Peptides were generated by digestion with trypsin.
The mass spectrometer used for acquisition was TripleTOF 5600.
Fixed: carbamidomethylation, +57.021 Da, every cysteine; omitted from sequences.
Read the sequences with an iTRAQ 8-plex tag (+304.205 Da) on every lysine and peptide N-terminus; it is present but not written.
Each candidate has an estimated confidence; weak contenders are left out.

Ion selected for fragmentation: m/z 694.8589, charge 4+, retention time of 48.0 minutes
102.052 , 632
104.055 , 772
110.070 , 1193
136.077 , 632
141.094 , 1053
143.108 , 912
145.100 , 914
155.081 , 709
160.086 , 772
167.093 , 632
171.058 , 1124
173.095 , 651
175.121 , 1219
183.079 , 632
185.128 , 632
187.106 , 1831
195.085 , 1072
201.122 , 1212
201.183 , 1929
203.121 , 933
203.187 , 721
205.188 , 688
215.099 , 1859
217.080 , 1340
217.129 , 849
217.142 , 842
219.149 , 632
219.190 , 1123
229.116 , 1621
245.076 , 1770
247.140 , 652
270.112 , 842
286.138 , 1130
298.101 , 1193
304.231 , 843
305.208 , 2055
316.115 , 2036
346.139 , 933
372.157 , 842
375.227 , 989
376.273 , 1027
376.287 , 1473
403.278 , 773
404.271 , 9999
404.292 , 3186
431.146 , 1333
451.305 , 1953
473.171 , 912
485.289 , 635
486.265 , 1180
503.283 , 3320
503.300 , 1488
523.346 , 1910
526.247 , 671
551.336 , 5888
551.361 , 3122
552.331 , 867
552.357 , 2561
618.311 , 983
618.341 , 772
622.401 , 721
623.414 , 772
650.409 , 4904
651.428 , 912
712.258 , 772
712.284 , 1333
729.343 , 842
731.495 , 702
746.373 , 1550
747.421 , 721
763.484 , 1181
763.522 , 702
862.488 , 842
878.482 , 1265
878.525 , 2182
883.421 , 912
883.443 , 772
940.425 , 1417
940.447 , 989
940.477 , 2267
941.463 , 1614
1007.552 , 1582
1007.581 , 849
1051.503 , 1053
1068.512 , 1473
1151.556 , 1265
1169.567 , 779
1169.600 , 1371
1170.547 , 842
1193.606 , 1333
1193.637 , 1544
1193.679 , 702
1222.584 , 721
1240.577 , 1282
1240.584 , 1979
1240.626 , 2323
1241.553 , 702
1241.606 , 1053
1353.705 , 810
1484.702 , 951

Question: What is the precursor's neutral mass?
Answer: (m/z − 1.00728) × 4 = 2775.406 Da.

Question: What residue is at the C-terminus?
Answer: Arginine, R.

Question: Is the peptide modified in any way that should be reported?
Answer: No, none to report.

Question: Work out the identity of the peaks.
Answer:
* 175.12 = y1 +R
* 503.30 = y4 +QSI
* 618.31 = y5 +D
* 746.37 = y6 +Q
* 883.44 = y7 +H
* 940.45 = y8 +G
* 1068.51 = y9 +Q
* 1169.57 = y10 +T
* 1240.58 = y11 +A
* 1353.71 = y12 +I
* 1484.70 = y13 +M
* 650.41 = b3 +VFV
* 878.53 = b5 +LD
* 1007.58 = b6 +E
* 1193.64 = b8 +AD
* 485.29 = y4-H2O
* 486.27 = y4-NH3
* 729.34 = y6-NH3
* 1051.50 = y9-NH3
* 526.25 = y9-NH3(2+)
* 1151.56 = y10-H2O
* 1222.58 = y11-H2O
* 376.29 = a1
* 523.35 = a2
* 286.14 = internal ADV
* 298.10 = internal DEA-H2O
* 316.12 = internal DEA
* 346.14 = internal DVM
* 104.06 = imm M
* 110.07 = imm H

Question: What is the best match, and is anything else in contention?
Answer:
- VFVLDEADVMIATQGHQDQSIR, 0.99

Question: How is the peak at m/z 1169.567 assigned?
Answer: m/z 1169.567: y10, the last 10 residues (TQGHQDQSIR), charge 1+.